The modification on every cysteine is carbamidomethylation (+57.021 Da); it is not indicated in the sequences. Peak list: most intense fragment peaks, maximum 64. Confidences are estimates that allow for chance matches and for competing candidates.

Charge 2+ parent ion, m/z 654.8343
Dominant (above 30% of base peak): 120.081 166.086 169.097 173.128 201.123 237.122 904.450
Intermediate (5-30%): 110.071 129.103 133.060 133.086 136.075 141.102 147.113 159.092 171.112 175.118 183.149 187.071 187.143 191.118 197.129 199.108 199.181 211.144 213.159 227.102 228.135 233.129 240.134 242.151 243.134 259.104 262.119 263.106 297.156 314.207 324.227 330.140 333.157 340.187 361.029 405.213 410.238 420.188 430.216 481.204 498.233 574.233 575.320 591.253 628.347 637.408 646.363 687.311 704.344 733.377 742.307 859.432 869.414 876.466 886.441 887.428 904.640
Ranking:
* SLIGGFASGNPAAF | 99%
Calculated monoisotopic mass: 1307.6510 Da | Explained intensity: 64% | Bond coverage: 6 of 13 | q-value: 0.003 | Precursor neutral mass: 1307.654 Da | Order not fixed by the main ion series: S1-L2, G4-F6, A7-N10, P11-A12
Peaks accounted for:
y1 +F 166.086
y2 +A 237.122
y4 +PA 405.213
b2 +SL 201.123
b3 +I 314.207
b6 +GGF 575.320
b10 904.450
b5-H2O 410.238
b7-H2O 628.347
b10-H2O 886.441
b10-NH3 887.428
a2 173.128
internal PA-CO 141.102
internal PA 169.097
internal IG 171.112
internal IGG 228.135
internal PAA 240.134
internal SGN 259.104
internal GGF 262.119
internal ASGN 330.140
internal GGFA 333.157
imm F 120.081

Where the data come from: Protease for the digest: trypsin. The instrument was Q Exactive, and the fragmentation method was HCD.